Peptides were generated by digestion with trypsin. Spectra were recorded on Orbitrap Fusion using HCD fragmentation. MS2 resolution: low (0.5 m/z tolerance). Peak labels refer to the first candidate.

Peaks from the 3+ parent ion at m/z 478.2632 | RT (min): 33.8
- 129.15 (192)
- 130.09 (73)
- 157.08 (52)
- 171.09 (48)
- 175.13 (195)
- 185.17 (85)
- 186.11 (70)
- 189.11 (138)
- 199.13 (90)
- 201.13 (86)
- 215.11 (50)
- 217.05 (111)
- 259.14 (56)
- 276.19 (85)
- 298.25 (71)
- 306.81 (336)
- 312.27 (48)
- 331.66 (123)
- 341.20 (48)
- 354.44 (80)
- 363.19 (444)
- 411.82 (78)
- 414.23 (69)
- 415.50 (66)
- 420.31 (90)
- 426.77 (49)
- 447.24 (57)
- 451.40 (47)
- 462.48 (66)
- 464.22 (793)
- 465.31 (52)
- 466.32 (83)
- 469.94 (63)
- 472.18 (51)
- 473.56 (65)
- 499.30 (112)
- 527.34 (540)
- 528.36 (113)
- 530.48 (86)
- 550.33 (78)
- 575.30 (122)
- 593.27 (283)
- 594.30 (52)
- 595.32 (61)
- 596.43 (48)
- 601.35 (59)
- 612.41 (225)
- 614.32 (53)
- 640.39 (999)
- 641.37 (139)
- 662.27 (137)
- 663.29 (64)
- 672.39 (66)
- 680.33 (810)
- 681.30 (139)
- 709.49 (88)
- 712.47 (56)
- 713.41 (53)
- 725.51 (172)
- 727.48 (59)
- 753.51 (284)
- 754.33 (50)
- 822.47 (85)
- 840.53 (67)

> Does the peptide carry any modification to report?
None to report.

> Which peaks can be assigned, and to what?
175.13 -> y1 +R; 276.19 -> y2 +T; 363.19 -> y3 +S; 464.22 -> y4 +T; 593.27 -> y5 +E; 680.33 -> y6 +S; 185.17 -> b2 +LA; 341.20 -> b3 +R; 171.09 -> b3++; 527.34 -> b5 +GE; 640.39 -> b6 +L; 753.51 -> b7 +L; 840.53 -> b8 +S; 259.14 -> y2-NH3; 447.24 -> y4-NH3; 575.30 -> y5-H2O; 662.27 -> y6-H2O; 331.66 -> y6-H2O++; 822.47 -> b8-H2O; 499.30 -> a5; 465.31 -> y4 iso1; 528.36 -> b5 iso1; 594.30 -> y5 iso1; 641.37 -> b6 iso1; 681.30 -> y6 iso1; 754.33 -> b7 iso1

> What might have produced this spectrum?
LARGELLSETSTR
Posterior probability: 0.99

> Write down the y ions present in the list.
y1, y2, y3, y4, y5 and y6.

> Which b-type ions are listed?
b2, b3, b5, b6, b7 and b8.